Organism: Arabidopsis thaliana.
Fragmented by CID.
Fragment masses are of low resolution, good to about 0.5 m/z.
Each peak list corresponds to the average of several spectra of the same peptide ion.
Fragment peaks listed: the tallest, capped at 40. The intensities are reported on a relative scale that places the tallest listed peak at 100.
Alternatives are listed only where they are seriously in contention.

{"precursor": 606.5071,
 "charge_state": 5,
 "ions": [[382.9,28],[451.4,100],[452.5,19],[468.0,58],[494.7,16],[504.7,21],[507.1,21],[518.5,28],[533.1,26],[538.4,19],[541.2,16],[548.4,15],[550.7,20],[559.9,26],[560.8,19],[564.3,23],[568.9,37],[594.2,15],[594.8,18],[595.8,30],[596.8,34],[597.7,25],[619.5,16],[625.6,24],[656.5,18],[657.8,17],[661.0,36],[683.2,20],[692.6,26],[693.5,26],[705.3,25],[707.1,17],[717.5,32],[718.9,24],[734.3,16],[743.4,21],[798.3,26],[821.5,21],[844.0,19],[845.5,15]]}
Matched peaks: {"y1 +K[+304.2054]": 451.4, "y2 +S": 538.4, "b4": 821.5, "b5++ +I": 468.0, "b9++": 661.0, "b10++ +L": 717.5, "y7++ or b7++": 568.9, "y1 13C": 452.5}
Interpretation: [+304.2054]-LC[+57.0215]DQISDAILDAC[+57.0215]LEQDPESK[+304.2054]
Match confidence: 99%
Modifications: an iTRAQ 8-plex tag on the N-terminus, carbamidomethylation on C2, carbamidomethylation on C13 and an iTRAQ 8-plex tag on K21 | Chemical formula: C113[13C]14H210N32[15N]2O46S2 | Share of listed intensity explained: 32%